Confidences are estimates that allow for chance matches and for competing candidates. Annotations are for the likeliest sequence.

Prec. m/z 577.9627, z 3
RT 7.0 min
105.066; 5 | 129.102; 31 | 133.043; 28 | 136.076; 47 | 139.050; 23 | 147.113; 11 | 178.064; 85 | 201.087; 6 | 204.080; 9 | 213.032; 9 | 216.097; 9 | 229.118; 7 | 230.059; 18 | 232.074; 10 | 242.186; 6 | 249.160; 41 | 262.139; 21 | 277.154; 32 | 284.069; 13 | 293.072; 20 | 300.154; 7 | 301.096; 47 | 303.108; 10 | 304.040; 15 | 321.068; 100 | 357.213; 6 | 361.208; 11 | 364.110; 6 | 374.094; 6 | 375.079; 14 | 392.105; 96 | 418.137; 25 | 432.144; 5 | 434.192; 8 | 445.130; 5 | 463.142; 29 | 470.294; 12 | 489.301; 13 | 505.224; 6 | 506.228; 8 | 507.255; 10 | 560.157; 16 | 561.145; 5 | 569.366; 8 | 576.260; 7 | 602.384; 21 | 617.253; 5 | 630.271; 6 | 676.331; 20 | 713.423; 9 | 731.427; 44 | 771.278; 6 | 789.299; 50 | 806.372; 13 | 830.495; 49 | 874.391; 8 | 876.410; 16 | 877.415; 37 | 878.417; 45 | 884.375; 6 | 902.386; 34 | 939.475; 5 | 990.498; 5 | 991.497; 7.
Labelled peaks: 789.299 = b8, 830.495 = y7, 731.427 = y6, 902.386 = b9, 129.102 = y1-H2O, 602.384 = y5, 262.139 = y2, 489.301 = y4, 470.294 = int(VEIK), 361.208 = y3, 147.113 = y1, 713.423 = y6-H2O, 874.391 = a9, 884.375 = b9-H2O, 357.213 = y6-H2O++, 771.278 = b8-H2O, 617.253 = b6
Best candidate: SGDKNDDGLVEIKVDK 99%
Formula: C72H122N20O29 | Precursor error: -1.4 ppm | Backbone bonds with an ion: 9 of 15 | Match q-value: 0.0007 | Measured neutral mass: 1730.866 Da

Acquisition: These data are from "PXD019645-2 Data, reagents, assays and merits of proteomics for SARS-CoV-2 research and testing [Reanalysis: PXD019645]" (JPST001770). The protease here was trypsin. Source instrument: Orbitrap Fusion Lumos.